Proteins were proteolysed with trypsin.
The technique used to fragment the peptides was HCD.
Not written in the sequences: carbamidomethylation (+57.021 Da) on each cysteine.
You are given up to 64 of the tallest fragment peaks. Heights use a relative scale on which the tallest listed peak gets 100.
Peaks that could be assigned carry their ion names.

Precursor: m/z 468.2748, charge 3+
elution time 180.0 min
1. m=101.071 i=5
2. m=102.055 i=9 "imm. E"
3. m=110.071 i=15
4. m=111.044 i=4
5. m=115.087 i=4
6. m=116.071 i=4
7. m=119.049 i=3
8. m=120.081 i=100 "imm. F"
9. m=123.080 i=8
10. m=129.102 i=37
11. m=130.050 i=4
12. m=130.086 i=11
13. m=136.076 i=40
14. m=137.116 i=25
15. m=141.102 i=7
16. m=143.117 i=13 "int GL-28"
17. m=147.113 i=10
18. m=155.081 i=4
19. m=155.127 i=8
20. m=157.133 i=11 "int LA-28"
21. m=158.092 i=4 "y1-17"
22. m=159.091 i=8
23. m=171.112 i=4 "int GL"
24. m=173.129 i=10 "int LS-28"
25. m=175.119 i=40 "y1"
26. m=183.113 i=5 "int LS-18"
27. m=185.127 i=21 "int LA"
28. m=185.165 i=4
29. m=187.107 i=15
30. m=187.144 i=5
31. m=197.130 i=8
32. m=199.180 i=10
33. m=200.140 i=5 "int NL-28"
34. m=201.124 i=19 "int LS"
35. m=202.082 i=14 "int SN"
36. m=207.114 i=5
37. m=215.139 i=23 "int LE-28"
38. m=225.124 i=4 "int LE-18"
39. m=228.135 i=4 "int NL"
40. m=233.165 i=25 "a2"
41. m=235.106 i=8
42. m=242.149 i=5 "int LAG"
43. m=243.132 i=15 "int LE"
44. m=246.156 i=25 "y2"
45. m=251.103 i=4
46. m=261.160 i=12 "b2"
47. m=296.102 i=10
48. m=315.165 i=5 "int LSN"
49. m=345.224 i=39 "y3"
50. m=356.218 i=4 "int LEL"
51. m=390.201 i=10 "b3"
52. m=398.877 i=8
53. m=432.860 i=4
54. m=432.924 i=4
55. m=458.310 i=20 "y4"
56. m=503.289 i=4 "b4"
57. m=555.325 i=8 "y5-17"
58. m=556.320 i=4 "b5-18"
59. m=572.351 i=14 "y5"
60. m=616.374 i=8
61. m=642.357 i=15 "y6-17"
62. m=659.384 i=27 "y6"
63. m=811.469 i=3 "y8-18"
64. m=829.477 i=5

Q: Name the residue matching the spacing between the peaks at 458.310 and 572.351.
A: Observed difference: 114.041. Matching residue: asparagine (N). Residue mass: 114.043.

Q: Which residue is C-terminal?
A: R (arginine).

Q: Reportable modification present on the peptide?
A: The answer is no.

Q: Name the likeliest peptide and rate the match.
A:
1) FLELAGLSNLVAR, probability 0.99